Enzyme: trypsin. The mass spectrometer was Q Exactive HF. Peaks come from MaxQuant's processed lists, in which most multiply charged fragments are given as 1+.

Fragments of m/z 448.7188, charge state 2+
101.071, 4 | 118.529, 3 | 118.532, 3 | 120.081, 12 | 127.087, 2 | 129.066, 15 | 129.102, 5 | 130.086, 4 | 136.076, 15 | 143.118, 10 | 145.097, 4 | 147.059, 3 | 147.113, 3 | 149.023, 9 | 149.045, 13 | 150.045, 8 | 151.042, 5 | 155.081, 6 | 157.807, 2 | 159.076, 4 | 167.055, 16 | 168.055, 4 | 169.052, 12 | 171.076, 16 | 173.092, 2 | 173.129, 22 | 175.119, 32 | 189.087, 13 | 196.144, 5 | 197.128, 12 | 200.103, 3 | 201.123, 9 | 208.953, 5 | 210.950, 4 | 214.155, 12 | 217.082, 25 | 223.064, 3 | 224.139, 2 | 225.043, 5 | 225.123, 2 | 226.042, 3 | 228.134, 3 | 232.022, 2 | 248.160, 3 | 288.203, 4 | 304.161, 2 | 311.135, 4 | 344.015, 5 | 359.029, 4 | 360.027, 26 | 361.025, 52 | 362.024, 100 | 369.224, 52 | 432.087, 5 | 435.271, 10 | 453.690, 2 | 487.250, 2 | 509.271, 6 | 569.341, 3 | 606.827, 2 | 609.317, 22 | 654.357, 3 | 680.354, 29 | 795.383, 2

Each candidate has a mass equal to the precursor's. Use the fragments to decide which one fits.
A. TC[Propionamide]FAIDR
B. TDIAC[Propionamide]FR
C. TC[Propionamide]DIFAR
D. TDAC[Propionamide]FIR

D fits best. Ion types: b and y; matched: 2 for A, 4 for B, 2 for C and 7 for D.

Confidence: fairly high
Annotated peaks: 120.081 imm(F); 175.119 y1; 189.087 a2; 217.082 b2; 288.203 y2; 435.271 y3; 609.317 y4; 680.354 y5; 795.383 y6